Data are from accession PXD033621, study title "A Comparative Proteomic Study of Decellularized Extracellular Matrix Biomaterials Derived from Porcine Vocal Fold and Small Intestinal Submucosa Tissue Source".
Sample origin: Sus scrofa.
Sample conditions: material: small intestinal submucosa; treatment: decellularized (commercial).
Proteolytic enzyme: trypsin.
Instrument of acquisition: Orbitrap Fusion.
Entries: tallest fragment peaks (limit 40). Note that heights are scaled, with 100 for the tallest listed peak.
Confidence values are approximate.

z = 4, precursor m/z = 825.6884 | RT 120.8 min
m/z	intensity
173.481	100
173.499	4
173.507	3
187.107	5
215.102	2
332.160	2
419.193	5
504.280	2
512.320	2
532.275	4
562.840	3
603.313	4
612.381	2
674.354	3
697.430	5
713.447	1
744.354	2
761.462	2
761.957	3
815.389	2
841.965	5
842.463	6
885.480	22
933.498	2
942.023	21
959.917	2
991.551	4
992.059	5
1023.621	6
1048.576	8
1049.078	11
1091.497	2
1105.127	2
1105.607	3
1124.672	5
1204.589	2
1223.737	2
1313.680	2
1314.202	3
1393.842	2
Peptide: DVFGLAASSDQLNVISC(+58.01)QGLVTPGRPGISLVK 0.99
Elemental formula: C144H239N39O47S
Intensity explained: 56%
Cleavages seen: 17 of 31
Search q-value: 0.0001
Measured neutral mass: 3298.724 Da
Fragment annotation: 885.48 (y17^2+); 942.02 (y18^2+); 1049.08 (y20^2+ 13C); 1048.58 (y20^2+); 842.46 (y16^2+ 13C); 1023.62 (y10); 841.97 (y16^2+); 187.11 (a2); 992.06 (y19^2+ 13C); 697.43 (y14^2+); 419.19 (b4); 1124.67 (y11); 603.31 (b6); 991.55 (y19^2+); 532.28 (b5); 562.84 (y11^2+); 761.96 (y15^2+ 13C); 674.35 (b7); 215.10 (b2); 1091.50 (b11); 761.46 (y15^2+); 1223.74 (y12); 1105.13 (y21^2+); 1204.59 (b12); 612.38 (y12^2+); 933.50 (y18-17^2+); 1393.84 (y14); 504.28 (a5); 1313.68 (y25^2+); 512.32 (y10^2+); 713.45 (y7)